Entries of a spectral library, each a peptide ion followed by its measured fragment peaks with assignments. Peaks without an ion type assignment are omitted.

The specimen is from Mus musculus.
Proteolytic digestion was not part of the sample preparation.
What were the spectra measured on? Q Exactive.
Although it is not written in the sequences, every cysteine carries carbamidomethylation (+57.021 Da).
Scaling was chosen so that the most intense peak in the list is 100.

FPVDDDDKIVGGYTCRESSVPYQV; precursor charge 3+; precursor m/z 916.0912
120.081	8	imm(F)
136.076	5	imm(Y)
217.133	5	a2+
228.134	14	y2-H2O+
229.118	13	y2-NH3+
233.128	11	PY-CO internal
245.128	6	b2+
246.145	14	y2+
261.123	11	PY internal
292.129	4	YQ internal
344.196	2	b3+
389.180	22	PYQ internal
392.181	2	y3-NH3+
459.225	2	b4+
489.233	5	y4-NH3+
506.261	26	y4+
657.233	2	PVDDDD internal
804.298	4	b7+
932.396	3	b8+
1045.481	4	b9+
1121.006	3	b20++
1144.552	5	b10+
1169.535	2	b21++
1967.867	2	b17+
2054.907	5	b18+
2123.910	15	b19-H2O+
2141.938	24	b19+
2213.012	31	a20+
2222.996	32	b20-H2O+
2241.010	100	b20+
2320.047	3	b21-H2O+
2473.132	7	a22+
2501.121	20	b22+
Probability: 0.99